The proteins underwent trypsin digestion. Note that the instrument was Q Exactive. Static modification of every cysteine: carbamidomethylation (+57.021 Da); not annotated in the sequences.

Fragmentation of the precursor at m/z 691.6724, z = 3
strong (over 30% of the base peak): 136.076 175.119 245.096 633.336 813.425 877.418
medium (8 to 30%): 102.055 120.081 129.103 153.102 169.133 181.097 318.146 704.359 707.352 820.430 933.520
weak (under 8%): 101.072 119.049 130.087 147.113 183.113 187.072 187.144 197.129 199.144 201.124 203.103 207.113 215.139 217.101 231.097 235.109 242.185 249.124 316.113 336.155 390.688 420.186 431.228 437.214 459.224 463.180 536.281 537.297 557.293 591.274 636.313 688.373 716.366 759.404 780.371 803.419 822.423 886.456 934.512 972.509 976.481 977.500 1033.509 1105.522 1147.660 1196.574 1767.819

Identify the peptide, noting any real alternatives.
IKGEEFVTEYPM(ox)PVFDR
How sure: 99%

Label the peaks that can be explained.
E immonium 102.055
F immonium 120.081
Y immonium 136.076
int(PV-CO) 169.133
y1 175.119
int(VT-H2O) 183.113
int(GE) 187.072
int(PV) 197.129
int(VT) 201.124
int(TE-CO) 203.103
int(PM(ox)-CO) 217.101
int(TE) 231.097
b2 242.185
int(PM(ox)) 245.096
int(GEE) 316.113
y6++ 390.688
y3-NH3 420.186
y3 437.214
int(PVFD) 459.224
int(GEEF) 463.180
y4 536.281
b5 557.293
y5 633.336
b6 704.359
y6-CH4SO 716.366
y6 780.371
b7 803.419
y7-CH4SO 813.425
y7 877.418
b8-H2O 886.456
y8-CH4SO 976.481
b9 1033.509
y9-CH4SO 1105.522
b10 1196.574
y15-CH4SO 1767.819
Apparently also in the isolation window: YATILLAQTTMR, 2+, precursor 691.38. Ions: b2 235.109, b3 336.155, y5 636.313, y6 707.352, y7 820.430, y8 933.520